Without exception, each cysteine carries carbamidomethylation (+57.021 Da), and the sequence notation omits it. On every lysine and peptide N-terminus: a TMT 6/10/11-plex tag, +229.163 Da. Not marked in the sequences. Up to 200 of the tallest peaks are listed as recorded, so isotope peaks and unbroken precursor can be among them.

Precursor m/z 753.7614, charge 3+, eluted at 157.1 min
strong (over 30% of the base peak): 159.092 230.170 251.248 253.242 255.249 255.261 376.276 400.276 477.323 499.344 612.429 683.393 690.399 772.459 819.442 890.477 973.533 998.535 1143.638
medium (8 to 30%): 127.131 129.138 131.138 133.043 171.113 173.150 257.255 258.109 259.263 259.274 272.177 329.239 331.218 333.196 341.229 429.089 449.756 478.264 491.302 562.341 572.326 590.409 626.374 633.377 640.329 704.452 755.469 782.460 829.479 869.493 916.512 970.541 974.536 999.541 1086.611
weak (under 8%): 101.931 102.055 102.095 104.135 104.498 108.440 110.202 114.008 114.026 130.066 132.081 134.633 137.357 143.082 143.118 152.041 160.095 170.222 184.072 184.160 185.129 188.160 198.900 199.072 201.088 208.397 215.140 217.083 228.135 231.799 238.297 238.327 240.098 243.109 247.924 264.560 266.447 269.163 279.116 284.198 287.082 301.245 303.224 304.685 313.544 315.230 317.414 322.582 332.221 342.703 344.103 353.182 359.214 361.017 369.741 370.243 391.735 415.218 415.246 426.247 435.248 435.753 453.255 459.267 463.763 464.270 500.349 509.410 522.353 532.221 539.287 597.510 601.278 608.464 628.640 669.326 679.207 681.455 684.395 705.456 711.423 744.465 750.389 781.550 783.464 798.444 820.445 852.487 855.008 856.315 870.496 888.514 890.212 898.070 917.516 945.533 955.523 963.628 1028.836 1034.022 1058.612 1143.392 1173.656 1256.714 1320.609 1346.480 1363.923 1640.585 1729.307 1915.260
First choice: VAVICGSGLGLLAEGAADK, highly likely
PTMs: only the fixed ones; Precursor error: -3.8 ppm; Share of listed intensity explained: 47%; Protein: Purine nucleoside phosphorylase (A0A3Q2G5L4); Protein positions: 32-50; Taxon: Cyprinodon variegatus; Neutral mass: 2258.262 Da; Order not shown by the fragments: none
Ions assigned: 102.055: E immonium; 127.131: reporter ion; 129.138: reporter ion; 131.138: reporter ion; 133.043: C(cam) immonium; 143.082: internal-AA; 143.118: internal-AV-CO; 171.113: internal-AV; 185.129: internal-LA; 201.088: internal-AE; 228.135: internal-GLG; 230.170: tag ion; 240.098: internal-AEG-H2O; 258.109: internal-AEG; 284.198: internal-AVI; 301.245: a1; 329.239: b1; 376.276: y1; 400.276: b2; 491.302: y2; 499.344: b3; 500.349: b3+i; 562.341: y3; 612.429: b4; 633.377: y4; 690.399: y5; 744.465: a5; 772.459: b5; 819.442: y6; 820.445: y6+i; 829.479: b6; 888.514: a7; 890.477: y7; 916.512: b7; 917.516: b7+i; 945.533: a8; 955.523: b8-H2O; 973.533: b8; 974.536: b8+i; 1086.611: b9; 1143.638: b10; 1256.714: b11

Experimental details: This one is from Cyprinodon variegatus. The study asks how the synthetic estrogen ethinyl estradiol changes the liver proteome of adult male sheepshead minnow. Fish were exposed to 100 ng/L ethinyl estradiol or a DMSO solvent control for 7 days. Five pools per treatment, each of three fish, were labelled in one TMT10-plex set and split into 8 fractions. The sample: run type: fraction series; material: liver; sex: male; TMT mix: 5 ethinyl estradiol 100 ng/L pools and 5 solvent control (DMSO) pools; time: 7 days exposure. Protease for the digest: trypsin. What were the spectra measured on? LTQ Orbitrap Elite.